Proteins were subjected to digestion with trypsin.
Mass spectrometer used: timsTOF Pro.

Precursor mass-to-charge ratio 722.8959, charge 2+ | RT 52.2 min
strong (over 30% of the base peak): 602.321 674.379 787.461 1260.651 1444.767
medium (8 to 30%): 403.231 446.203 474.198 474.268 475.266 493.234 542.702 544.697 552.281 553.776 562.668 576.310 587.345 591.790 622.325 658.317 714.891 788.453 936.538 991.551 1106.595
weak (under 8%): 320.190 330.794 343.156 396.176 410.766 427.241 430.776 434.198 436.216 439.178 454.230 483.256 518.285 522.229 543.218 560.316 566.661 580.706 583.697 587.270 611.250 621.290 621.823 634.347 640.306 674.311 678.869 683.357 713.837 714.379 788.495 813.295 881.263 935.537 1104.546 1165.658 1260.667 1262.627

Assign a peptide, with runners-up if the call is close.
ALGPDGFLSLAVER
Estimated confidence: 95%
Alternative assignments: AIGPDGFLSLAVER (5%)
The sequence fits with Ile and with Leu.

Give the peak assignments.
1260.651 -> y12; 1444.767 -> precursor; 787.461 -> y7; 674.379 -> y6; 602.321 -> y11^2; 658.317 -> b7; 587.345 -> y5; 1106.595 -> y10; 474.268 -> y4; 622.325 -> y12-17^2; 493.234 -> b6-18; 403.231 -> y3; 991.551 -> y9; 640.306 -> b7-18; 621.823 -> y12-18^2; 454.230 -> b5; 678.869 -> y13-17^2; 436.216 -> b5-18; 714.379 -> precursor-17^2

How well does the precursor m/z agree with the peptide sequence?
m/z calculated: 722.8934. Resulting error: +3.5 ppm.

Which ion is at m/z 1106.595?
Identity of m/z 1106.595: y10 - the last 10 residues (DGFLSLAVER), charge 1+.

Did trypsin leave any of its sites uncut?
There are none.

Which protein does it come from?
Protein FlbA (flbA, P21296), residues 342 to 355.